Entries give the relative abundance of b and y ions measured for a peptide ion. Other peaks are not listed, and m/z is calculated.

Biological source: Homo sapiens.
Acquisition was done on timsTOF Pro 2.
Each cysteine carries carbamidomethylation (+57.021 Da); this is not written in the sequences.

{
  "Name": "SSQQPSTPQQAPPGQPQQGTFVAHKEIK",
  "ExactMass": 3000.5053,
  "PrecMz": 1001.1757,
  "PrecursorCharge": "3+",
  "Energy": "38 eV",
  "data": [[303.130,100,"b3"],[431.188,63,"b4"],[615.273,75,"b6"],[741.907,57,"y13++"],[882.973,71,"y16++"],[931.500,67,"y17++"],[941.432,32,"b9"],[1031.047,92,"y19++"],[1069.491,44,"b10"],[1140.528,65,"b11"],[1194.127,43,"y22++"],[1286.169,49,"y24++"]]
}

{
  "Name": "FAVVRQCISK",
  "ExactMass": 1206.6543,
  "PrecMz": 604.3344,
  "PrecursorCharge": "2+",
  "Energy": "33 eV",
  "data": [[219.113,91,"b2"],[234.145,28,"y2"],[347.229,51,"y3"],[417.250,69,"b4"],[507.260,97,"y4"],[573.351,27,"b5"],[635.318,33,"y5"],[701.409,69,"b6"],[791.419,55,"y6"],[861.440,46,"b7"],[890.488,68,"y7"],[974.524,100,"b8"],[989.556,68,"y8"],[1060.593,82,"y9"],[1061.556,42,"b9"]]
}

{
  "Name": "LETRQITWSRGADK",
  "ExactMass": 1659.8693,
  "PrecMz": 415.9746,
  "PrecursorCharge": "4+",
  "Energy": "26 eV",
  "data": [[262.140,51,"y2"],[344.182,36,"b3"],[460.733,96,"y8++"],[517.275,100,"y9++"],[558.296,62,"b9++"],[628.341,39,"b5"],[633.331,53,"y6"],[636.346,51,"b10++"],[709.879,57,"y12++"],[774.400,59,"y13++"],[819.411,16,"y7"],[920.458,43,"y8"],[1033.542,45,"y9"]]
}

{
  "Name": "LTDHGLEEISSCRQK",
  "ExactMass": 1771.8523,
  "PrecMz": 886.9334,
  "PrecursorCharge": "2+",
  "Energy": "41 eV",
  "data": [[467.225,78,"b4"],[524.246,59,"b5"],[637.330,60,"b6"],[678.335,52,"y5"],[765.367,41,"y6"],[878.451,100,"y7"],[1008.500,22,"b9"],[1443.701,67,"y12"]]
}

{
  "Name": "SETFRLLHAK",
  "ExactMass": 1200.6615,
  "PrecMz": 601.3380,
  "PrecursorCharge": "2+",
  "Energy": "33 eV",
  "data": [[318.130,100,"b3"],[355.209,63,"y3"],[468.293,52,"y4"],[621.299,52,"b5"],[734.383,92,"b6"],[847.467,60,"b7"],[884.547,53,"y7"],[984.526,63,"b8"],[985.594,48,"y8"],[1055.563,47,"b9"]]
}

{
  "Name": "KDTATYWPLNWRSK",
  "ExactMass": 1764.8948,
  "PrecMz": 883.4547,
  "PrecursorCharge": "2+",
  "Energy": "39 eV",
  "data": [[390.246,74,"y3"],[416.214,67,"b4"],[517.262,91,"b5"],[576.325,100,"y4"],[690.368,58,"y5"],[866.404,94,"b7"],[900.505,46,"y7"]]
}

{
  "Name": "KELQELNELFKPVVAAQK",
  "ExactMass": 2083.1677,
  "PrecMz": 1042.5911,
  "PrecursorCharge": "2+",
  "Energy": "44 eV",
  "data": [[346.208,94,"y3"],[417.246,64,"y4"],[712.435,36,"y7"],[741.414,100,"b6"],[855.457,60,"b7"],[987.599,34,"y9"]]
}

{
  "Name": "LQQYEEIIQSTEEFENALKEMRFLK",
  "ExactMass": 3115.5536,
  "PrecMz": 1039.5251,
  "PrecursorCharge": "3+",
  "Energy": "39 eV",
  "data": [[242.150,72,"b2"],[370.208,98,"b3"],[662.314,100,"b5"],[791.357,63,"b6"],[904.441,63,"b7"],[1017.525,10,"b8"],[1050.525,92,"y17++"],[1107.067,95,"y18++"],[1145.584,64,"b9"],[1163.609,90,"y19++"],[1228.130,47,"y20++"],[1292.652,69,"y21++"],[1438.213,44,"y23++"]]
}

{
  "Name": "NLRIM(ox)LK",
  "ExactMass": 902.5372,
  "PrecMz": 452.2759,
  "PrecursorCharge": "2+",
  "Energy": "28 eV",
  "data": [[228.134,53,"b2"],[260.197,68,"y2"],[384.235,79,"b3"],[407.232,44,"y3"],[497.319,61,"b4"],[520.316,9,"y4"],[644.355,100,"b5"],[676.417,50,"y5"],[757.439,26,"b6"],[789.502,47,"y6"]]
}